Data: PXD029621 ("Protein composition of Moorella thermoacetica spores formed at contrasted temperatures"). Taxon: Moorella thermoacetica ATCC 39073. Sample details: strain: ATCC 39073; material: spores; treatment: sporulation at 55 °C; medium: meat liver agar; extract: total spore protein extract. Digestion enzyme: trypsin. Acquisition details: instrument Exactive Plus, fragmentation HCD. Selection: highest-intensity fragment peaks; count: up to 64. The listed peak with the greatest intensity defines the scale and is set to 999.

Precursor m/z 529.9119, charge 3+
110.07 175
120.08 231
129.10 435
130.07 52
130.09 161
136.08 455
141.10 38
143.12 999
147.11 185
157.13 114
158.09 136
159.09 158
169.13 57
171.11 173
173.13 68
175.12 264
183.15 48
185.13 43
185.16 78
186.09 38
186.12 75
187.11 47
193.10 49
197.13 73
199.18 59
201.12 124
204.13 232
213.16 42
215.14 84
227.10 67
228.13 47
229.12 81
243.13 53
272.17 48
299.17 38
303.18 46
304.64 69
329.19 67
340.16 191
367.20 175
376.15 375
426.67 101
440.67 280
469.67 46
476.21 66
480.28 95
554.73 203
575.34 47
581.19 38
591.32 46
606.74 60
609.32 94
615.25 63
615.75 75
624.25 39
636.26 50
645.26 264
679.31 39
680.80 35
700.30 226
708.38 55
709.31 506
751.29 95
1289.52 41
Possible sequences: {"GLGIQEDEVELYGK plus a calcium ion in place of two protons (+37.947 Da), site not determined": "90%"}
Neutral mass: 1586.714 Da
Annotation:
ion	m/z
y1	147.11
y2	204.13
y3	367.20
y4	480.28
y5	609.32
y10^2	624.25
y11^2	680.80
y12^2	709.31
b2	171.11
b3	228.13
b7	751.29
y1-H2O	129.10
y1-NH3	130.09
y2-H2O	186.12
y2-NH3	187.11
y5-H2O	591.32
y10-H2O^2	615.25
y10-NH3^2	615.75
y12-H2O^2	700.30
a2	143.12
int(EV-CO)	201.12
int(EL-CO)	215.14
int(EV)	229.12
int(EL)	243.13
int(GIQ)	299.17
imm Y	136.08